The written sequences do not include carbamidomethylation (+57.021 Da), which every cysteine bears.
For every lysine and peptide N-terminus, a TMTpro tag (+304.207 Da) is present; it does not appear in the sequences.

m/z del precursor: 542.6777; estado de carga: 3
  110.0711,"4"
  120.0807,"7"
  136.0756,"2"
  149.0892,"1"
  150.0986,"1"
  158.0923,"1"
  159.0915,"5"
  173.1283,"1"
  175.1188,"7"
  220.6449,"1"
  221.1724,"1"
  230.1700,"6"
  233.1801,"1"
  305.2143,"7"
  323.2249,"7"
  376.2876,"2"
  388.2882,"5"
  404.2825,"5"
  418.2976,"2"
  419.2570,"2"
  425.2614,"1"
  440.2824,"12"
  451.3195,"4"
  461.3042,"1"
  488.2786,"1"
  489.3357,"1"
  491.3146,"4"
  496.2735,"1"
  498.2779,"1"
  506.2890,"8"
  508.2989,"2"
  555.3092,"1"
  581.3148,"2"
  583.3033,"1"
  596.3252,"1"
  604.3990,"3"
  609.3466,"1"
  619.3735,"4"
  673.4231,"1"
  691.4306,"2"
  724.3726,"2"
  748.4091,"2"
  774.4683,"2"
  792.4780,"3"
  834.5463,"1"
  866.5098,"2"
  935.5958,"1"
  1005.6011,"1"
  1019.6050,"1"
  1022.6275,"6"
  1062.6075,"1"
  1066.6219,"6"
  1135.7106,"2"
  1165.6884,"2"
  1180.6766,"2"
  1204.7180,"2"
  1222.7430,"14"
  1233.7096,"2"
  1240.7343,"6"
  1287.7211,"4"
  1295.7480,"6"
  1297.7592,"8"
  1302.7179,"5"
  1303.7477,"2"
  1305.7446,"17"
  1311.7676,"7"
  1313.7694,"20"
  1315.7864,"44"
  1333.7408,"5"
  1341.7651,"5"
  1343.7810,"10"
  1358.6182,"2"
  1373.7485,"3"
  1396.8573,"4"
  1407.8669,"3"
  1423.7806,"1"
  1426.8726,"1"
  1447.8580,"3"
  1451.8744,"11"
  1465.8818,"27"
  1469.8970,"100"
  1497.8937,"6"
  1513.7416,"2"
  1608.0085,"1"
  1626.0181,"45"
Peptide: VSISTLNKR [0.90]
Modifications: only the fixed ones
Calculated monoisotopic mass: 1625.0121 Da
Explained intensity: 21%
Bonds covered: 7 of 8
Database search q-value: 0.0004
From protein: Neuronal growth regulator 1 (Negr1, Q9Z0J8)
Protein positions: 85-93
Observed mass: 1625.011 Da
Peak assignments: y1-NH3 at 158.0923, y1 at 175.1188, tag ion at 305.2143, a1 at 376.2876, b1 at 404.2825, b2 at 491.3146, b3 at 604.3990, b4-H2O at 673.4231, b4 at 691.4306, b5-H2O at 774.4683, b5 at 792.4780, y4 at 834.5463, y5 at 935.5958, y6-NH3 at 1005.6011, b7 at 1019.6050, y6 at 1022.6275, y7 at 1135.7106, y8 at 1222.7430, prec at 1626.0181

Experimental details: Taxon: Rattus norvegicus. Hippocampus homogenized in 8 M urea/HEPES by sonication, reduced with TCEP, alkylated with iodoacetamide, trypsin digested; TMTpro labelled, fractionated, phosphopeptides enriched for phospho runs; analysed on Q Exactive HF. Sample details: material: hippocampus; time: young adult (8 weeks old at start); tmt mix: ethanol gavage and water gavage rats; fraction: 20. Cleaved with trypsin. Data acquired on Q Exactive HF.